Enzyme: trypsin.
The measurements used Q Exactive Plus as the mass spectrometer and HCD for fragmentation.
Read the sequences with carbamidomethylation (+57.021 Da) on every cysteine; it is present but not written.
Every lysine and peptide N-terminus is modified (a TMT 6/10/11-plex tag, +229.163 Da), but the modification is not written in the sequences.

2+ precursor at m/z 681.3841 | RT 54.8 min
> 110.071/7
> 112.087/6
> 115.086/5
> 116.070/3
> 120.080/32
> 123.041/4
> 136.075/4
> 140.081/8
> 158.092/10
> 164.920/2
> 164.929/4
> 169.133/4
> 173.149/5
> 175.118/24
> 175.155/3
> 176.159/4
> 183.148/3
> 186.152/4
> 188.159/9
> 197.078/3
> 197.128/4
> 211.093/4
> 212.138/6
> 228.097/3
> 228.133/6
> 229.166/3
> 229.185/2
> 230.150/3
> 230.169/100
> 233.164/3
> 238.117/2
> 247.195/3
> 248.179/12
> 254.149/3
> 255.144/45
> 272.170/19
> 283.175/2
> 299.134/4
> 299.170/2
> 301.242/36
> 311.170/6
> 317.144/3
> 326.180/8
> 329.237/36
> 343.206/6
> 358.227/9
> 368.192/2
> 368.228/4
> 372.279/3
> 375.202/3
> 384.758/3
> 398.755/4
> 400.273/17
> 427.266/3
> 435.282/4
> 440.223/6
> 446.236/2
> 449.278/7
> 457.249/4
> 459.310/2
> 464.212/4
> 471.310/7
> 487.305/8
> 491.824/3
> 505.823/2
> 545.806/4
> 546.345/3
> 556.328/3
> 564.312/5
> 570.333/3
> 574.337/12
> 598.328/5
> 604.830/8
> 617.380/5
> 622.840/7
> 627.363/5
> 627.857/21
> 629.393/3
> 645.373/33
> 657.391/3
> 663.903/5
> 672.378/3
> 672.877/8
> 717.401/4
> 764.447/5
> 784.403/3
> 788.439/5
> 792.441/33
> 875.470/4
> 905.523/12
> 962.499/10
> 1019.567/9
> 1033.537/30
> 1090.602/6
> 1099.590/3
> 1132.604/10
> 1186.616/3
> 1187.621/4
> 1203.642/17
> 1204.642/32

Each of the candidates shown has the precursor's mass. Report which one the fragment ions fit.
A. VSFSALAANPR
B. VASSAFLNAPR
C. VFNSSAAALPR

Candidate B: VASSAFLNAPR. Series b and y, matched ions: 7 for A, 19 for B and 6 for C.

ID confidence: 0.90
Labelled peaks:
  175.118 y1 +R
  272.170 y2 +P
  343.206 y3 +A
  457.249 y4 +N
  570.333 y5 +L
  717.401 y6 +F
  788.439 y7 +A
  875.470 y8 +S
  962.499 y9 +S
  1033.537 y10 +A
  329.237 b1 +V
  400.273 b2 +A
  487.305 b3 +S
  574.337 b4 +S
  645.373 b5 +A
  792.441 b6 +F
  905.523 b7 +L
  1019.567 b8 +N
  1090.602 b9 +A
  158.092 y1-NH3
  255.144 y2-NH3
  326.180 y3-NH3
  440.223 y4-NH3
  556.328 b4-H2O
  627.363 b5-H2O
  301.242 a1
  372.279 a2
  459.310 a3
  546.345 a4
  617.380 a5
  764.447 a6
  672.378 precursor-H2O^2
  672.877 precursor-NH3^2
  228.133 int LN
  299.170 int LNA
  317.144 int ASSA
  375.202 int FLN
  446.236 int AFLN
  112.087 R-NH3 immonium
  120.080 F immonium
  230.169 tag ion